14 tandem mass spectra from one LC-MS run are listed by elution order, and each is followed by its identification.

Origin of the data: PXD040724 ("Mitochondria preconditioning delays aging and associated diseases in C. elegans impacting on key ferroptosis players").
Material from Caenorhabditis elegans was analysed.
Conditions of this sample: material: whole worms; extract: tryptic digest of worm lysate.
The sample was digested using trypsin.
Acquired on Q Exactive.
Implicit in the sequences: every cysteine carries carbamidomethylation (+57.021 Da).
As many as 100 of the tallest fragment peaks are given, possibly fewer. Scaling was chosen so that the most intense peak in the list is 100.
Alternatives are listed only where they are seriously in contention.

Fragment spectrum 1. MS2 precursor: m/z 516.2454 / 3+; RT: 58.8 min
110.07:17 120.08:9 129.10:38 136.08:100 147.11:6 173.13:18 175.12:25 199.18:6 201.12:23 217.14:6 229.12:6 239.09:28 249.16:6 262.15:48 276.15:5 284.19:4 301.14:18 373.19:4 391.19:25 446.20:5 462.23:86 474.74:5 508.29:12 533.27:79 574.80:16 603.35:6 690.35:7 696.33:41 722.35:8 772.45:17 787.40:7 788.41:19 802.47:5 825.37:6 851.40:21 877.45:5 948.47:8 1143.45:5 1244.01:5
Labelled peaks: 175.12 y1 +R, 262.15 y2 +S, 391.19 y3 +E, 462.23 y4 +A, 533.27 y5 +A, 696.33 y6 +Y, 825.37 y7 +E, 722.35 b6, 851.40 b7 +E, 373.19 y3-H2O, 249.16 a2, 446.20 int(KDAM), 136.08 immonium Y
Best match: LYKDAMEYAAESR
Certainty: confident, 99%
PTMs: none; Chemical formula: C67H103N17O23S; Backbone bonds with an ion: 7 of 12; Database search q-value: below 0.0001; Protein's organism: Caenorhabditis elegans

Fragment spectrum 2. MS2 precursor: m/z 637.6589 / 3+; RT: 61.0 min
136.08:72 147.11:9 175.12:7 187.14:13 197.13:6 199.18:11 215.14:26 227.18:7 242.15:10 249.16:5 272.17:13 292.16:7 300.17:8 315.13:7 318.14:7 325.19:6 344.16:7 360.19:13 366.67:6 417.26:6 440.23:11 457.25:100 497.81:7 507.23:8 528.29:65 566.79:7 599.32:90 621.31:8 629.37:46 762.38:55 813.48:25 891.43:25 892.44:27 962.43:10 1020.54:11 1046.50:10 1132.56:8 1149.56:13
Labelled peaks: 175.12 y1 +R, 457.25 y4 +PNA, 528.29 y5 +A, 599.32 y6 +A, 300.17 y6 2+, 762.38 y7 +Y, 891.43 y8 +E, 215.14 b2 +LT, 1020.54 b9, 1149.56 b10 +E, 440.23 y4-NH3, 197.13 b2-H2O, 360.19 b3-H2O, 1132.56 b10-NH3, 566.79 b10-NH3 2+, 187.14 a2, 292.16 int(YK), 315.13 int(GQE), 136.08 immonium Y
Best match: LTYKEVTGQEYAAPNAR
Certainty: probable, 90%
PTMs: none; Chemical formula: C84H131N23O28; Backbone bonds with an ion: 7 of 16; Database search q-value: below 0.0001; Protein's organism: Caenorhabditis elegans

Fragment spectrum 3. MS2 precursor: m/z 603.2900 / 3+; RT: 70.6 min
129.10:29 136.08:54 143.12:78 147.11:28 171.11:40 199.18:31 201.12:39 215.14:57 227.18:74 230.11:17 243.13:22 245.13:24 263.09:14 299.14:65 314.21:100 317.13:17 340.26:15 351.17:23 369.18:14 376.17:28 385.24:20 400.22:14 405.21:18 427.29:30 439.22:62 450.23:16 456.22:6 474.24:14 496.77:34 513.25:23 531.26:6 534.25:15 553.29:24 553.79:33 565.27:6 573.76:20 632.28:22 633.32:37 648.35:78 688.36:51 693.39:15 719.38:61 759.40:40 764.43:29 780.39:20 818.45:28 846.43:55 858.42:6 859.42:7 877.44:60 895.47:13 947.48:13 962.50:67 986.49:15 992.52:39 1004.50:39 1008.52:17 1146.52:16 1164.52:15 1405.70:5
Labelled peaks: 147.11 y1 +K, 688.36 y6, 759.40 y7 +A, 846.43 y8 +S, 947.48 y9 +T, 474.24 y9 2+, 1004.50 y10 +G, 1164.52 y11 +C, 171.11 b2 +AV, 400.22 b4 +QT, 531.26 b5 +M, 129.10 y1-H2O, 314.21 y3-NH3, 986.49 y10-H2O, 1146.52 y11-H2O, 573.76 y11-H2O 2+, 513.25 b5-H2O, 143.12 a2
Best match: AVQTMLCGTSANENAIK
Certainty: probable, 90%
PTMs: only the fixed ones; Chemical formula: C73H126N22O27S2; Backbone bonds with an ion: 10 of 16; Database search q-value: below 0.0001; Protein's organism: Caenorhabditis elegans

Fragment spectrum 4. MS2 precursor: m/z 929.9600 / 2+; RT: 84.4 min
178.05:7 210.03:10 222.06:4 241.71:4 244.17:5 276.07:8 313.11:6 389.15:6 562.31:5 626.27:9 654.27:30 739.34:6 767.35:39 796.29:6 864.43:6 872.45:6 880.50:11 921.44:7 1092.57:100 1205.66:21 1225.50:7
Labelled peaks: 880.50 y7, 1092.57 y9 +PD, 1205.66 y10 +I, 872.45 y14 2+, 276.07 b2 +DC, 389.15 b3 +I, 654.27 b5 +QH, 767.35 b6 +I, 626.27 a5, 921.44 p-NH3 2+
Best match: DCIQHIPDTEKLFSR
Certainty: probable, 90%
PTMs: only the fixed ones; Chemical formula: C80H127N23O26S; Backbone bonds with an ion: 6 of 14; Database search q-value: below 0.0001; Protein's organism: Caenorhabditis elegans

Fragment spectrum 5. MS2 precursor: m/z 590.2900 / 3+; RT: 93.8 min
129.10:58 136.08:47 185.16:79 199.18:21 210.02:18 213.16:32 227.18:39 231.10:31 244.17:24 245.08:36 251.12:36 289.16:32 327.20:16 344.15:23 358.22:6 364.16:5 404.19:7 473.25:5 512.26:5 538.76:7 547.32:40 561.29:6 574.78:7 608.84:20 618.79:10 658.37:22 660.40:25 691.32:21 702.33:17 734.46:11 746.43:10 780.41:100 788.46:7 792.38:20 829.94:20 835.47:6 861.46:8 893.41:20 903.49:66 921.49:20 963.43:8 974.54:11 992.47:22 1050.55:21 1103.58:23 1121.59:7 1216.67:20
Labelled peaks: 289.16 y2 +NR, 404.19 y3 +D, 691.32 y5 +TW, 792.38 y6 +T, 893.41 y7 +T, 992.47 y8 +V
Best match: SGDEFIKVTTTWDNR
Certainty: probable, 90%
PTMs: none; Chemical formula: C77H117N21O27; Backbone bonds with an ion: 6 of 14; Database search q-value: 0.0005; Protein's organism: Caenorhabditis elegans

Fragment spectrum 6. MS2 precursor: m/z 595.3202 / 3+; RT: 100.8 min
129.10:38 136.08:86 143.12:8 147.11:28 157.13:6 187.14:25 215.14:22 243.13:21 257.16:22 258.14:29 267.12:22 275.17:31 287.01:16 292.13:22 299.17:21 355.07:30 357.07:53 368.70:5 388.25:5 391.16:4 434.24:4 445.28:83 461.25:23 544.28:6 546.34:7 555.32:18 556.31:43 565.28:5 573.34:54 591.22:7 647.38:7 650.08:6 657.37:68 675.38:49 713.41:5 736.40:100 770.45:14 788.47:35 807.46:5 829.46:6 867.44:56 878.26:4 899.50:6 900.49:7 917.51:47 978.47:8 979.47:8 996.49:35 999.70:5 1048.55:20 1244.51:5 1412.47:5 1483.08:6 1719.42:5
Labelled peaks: 147.11 y1 +K, 275.17 y2 +Q, 388.25 y3 +I, 445.28 y4 +G, 573.34 y5 +Q, 736.40 y6 +Y, 368.70 y6 2+, 867.44 y7 +M, 996.49 y8 +E, 461.25 b4, 675.38 b6 +LT, 788.47 b7 +L, 917.51 b8 +E, 1048.55 b9 +M, 129.10 y1-H2O, 257.16 y2-H2O, 258.14 y2-NH3, 556.31 y5-NH3, 978.47 y8-H2O, 979.47 y8-NH3, 657.37 b6-H2O, 770.45 b7-H2O, 899.50 b8-H2O, 900.49 b8-NH3, 647.38 a6, 187.14 int(LT-CO), 215.14 int(LT), 243.13 int(LE), 292.13 int(YQ), 299.17 int(NAL), 136.08 immonium Y
Best match: KFNALTLEMYQGIQK
Certainty: confident, 99%
PTMs: none; Chemical formula: C81H130N20O23S; Backbone bonds with an ion: 10 of 14; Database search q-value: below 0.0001; Protein's organism: Caenorhabditis elegans

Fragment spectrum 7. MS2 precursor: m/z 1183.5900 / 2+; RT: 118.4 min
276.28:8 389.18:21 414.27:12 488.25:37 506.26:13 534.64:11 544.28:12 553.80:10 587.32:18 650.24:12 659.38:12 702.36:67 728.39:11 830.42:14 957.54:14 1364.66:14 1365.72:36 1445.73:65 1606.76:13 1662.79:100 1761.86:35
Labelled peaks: 702.36 y6, 830.42 y7 +Q, 1445.73 y13, 1662.79 y15 +GC, 506.26 b5, 1761.86 b17, 389.18 b4-H2O, 488.25 b5-H2O, 587.32 b6-H2O
Best match: GYVSVVVGCPYQGAVQPEMVAR
Certainty: probable, 90%
PTMs: only the fixed ones; Chemical formula: C104H164N28O31S2; Backbone bonds with an ion: 6 of 21; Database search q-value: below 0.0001; Protein's organism: Caenorhabditis elegans

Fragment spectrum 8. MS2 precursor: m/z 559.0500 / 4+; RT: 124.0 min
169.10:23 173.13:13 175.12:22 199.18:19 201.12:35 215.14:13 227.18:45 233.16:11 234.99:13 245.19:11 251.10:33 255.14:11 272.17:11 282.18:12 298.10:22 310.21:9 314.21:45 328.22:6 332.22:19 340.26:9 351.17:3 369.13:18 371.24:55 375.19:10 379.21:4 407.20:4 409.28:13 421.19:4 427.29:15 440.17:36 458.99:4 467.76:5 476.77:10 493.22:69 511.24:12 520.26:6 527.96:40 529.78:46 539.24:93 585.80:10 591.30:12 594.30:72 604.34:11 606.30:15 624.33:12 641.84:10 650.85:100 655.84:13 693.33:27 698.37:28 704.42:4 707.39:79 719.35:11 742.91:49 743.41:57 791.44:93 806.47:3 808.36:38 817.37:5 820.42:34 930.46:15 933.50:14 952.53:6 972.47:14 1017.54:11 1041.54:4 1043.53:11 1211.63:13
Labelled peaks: 175.12 y1 +R, 272.17 y2 +P, 371.24 y3 +V, 743.41 y6 +RTD, 529.78 y9 2+ +SLD, 594.30 y10 2+ +E, 650.85 y11 2+ +L, 707.39 y12 2+ +L, 742.91 y13 2+ +A, 791.44 y14 2+ +P, 527.96 y14 3+, 298.10 b2 +CH, 369.13 b3 +A, 440.17 b4 +A, 539.24 b5 +V, 375.19 b7 2+ +IP, 820.42 b8 +A, 933.50 b9 +L, 255.14 y2-NH3, 641.84 y11-H2O 2+, 511.24 a5, 169.10 int(PA), 173.13 int(SL-CO), 199.18 int(LL-CO), 201.12 int(SL), 227.18 int(LL), 282.18 int(IPA), 310.21 int(VIP), 379.21 int(HAAV)
Best match: CHAAVIPALLESLDRTDVPR
Certainty: confident, 99%
PTMs: only the fixed ones; Chemical formula: C96H161N29O30S; Backbone bonds with an ion: 14 of 19; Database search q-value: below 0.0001; Protein's organism: Caenorhabditis elegans

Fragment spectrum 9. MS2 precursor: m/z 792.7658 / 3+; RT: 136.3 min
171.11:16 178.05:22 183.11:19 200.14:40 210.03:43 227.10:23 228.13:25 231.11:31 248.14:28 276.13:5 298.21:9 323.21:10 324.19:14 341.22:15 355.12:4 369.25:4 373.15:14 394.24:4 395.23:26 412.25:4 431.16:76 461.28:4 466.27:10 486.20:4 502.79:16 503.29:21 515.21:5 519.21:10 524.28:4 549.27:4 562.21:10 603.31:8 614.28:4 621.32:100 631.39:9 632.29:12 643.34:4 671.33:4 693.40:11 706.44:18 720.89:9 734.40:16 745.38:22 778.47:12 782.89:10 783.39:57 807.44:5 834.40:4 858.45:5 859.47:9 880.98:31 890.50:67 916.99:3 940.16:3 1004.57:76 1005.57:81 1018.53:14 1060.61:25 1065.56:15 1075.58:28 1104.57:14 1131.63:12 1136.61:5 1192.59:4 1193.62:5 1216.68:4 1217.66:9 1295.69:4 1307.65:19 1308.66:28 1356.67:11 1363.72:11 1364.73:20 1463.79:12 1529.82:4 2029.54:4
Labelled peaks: 395.23 y3 +FTK, 524.28 y4 +E, 621.32 y5 +P, 734.40 y6 +L, 890.50 y8 +VG, 1060.61 y10 +GI, 1131.63 y11 +A, 1018.53 y19 2+, 228.13 b2 +QV, 341.22 b3 +I, 412.25 b4 +A, 603.31 y5-H2O, 323.21 b3-H2O, 324.19 b3-NH3, 394.24 b4-H2O, 466.27 b5-NH3, 693.40 b7-NH3, 807.44 b8-H2O, 1065.56 b10-NH3, 1356.67 b13-NH3, 200.14 a2
Best match: QVIAANLDKEYAGIVGLPEFTK
Certainty: probable, 90%
PTMs: none; Chemical formula: C109H174N26O33; Backbone bonds with an ion: 10 of 21; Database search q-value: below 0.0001; Protein's organism: Caenorhabditis elegans
Probably co-isolated: VAEENAPSIVFIDEIDAVGTKR, charge 3, m/z 791.75; its peaks: 171.11 b2, 461.28 y4, 614.28 b6, 631.39 y6, 1363.72 y12

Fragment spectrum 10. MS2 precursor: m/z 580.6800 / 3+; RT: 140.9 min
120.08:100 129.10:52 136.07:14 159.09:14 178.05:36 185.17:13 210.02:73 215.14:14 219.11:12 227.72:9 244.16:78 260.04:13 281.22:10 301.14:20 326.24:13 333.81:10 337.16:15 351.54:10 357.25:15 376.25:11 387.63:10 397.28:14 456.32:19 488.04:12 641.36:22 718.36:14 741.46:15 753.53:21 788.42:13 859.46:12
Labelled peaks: 244.16 y2 +PK, 357.25 y3 +I, 456.32 y4 +V, 753.53 y7 +ALL, 641.36 b7, 788.42 b8 +F, 859.46 b9 +A, 129.10 y1-H2O, 219.11 int(AF), 120.08 immonium F
Best match: AKLGAEAFAQALLVIPK
Certainty: probable, 90%
PTMs: none; Chemical formula: C82H138N20O21; Backbone bonds with an ion: 7 of 16; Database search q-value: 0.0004; Protein's organism: Caenorhabditis elegans

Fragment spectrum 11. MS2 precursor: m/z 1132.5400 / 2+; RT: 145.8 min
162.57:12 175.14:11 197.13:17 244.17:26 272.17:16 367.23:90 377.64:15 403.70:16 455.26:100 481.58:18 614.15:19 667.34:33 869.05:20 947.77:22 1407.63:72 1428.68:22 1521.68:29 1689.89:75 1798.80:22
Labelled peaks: 244.17 y2 +PK, 455.26 y4 +PN, 667.34 y6 +PD, 1407.63 y12, 1521.68 y13 +N, 1798.80 y15 +NY, 197.13 b2 +VP, 367.23 b4 +VA
Best match: VPVAVNYNPFMMYAPDPNPK
Certainty: probable, 90%
PTMs: none; Chemical formula: C105H154N24O28S2; Backbone bonds with an ion: 8 of 19; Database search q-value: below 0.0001; Protein's organism: Caenorhabditis elegans

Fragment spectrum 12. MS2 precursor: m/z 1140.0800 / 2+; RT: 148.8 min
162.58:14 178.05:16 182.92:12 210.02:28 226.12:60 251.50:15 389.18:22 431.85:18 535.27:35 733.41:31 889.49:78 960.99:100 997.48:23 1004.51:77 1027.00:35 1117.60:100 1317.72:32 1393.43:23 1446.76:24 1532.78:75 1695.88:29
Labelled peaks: 535.27 y4, 733.41 y6 +VV, 889.49 y8 +GV, 1004.51 y9 +D, 1117.60 y10 +L, 1317.72 y12 +TV, 1532.78 y14 +SQ, 1695.88 y15 +Y, 960.99 y17 2+ +PQ, 226.12 int(PQ), 389.18 int(PQY)
Best match: INMPQYSQTVLDGVVVSCLR
Certainty: probable, 90%
PTMs: only the fixed ones; Chemical formula: C98H163N27O31S2; Backbone bonds with an ion: 9 of 19; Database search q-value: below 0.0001; Protein's organism: Caenorhabditis elegans

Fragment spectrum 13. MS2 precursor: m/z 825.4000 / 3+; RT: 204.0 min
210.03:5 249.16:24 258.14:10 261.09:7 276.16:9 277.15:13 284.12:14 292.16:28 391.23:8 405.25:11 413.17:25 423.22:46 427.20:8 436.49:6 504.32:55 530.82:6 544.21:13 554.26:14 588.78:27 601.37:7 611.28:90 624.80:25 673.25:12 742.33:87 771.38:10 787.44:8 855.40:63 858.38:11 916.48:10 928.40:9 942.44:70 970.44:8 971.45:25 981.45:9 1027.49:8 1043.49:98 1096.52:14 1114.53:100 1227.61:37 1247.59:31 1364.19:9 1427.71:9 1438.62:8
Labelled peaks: 276.16 y2 +EK, 423.22 y3 +F, 554.26 y4 +M, 611.28 y5 +G, 742.33 y6 +M, 855.40 y7 +L, 942.44 y8 +S, 1043.49 y9 +T, 1114.53 y10 +A, 1227.61 y11 +L, 1427.71 y13 +EA, 277.15 b2 +IY, 405.25 b3 +K, 504.32 b4 +V, 601.37 b5 +P, 787.44 b7 +AD, 916.48 b8 +E, 588.78 b10 2+ +ME, 1247.59 b11 +A, 258.14 y2-H2O, 1096.52 y10-H2O, 928.40 y17-H2O 2+, 249.16 a2, 261.09 int(EM), 284.12 int(PAD), 292.16 int(YK), 391.23 int(YKV), 413.17 int(PADE), 544.21 int(PADEM), 673.25 int(PADEME)
Best match: IYKVPADEMEALATSLMGMFEK
Certainty: probable, 90%
PTMs: none; Chemical formula: C110H176N24O34S3; Backbone bonds with an ion: 18 of 21; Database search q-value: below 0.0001; Protein's organism: Caenorhabditis elegans

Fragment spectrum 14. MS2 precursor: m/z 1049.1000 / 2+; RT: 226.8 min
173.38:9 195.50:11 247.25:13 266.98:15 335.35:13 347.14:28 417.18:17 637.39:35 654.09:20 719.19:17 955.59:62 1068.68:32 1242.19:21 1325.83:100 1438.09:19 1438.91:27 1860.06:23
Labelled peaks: 955.59 y9, 1068.68 y10 +L, 1325.83 y13 +GSI, 1438.91 y14 +I, 347.14 b3 +SMQ
Best match: SMQAGALIGSILGPLTVLLSR
Certainty: probable, 90%
PTMs: none; Chemical formula: C93H165N25O27S; Backbone bonds with an ion: 5 of 20; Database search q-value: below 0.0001; Protein's organism: Caenorhabditis elegans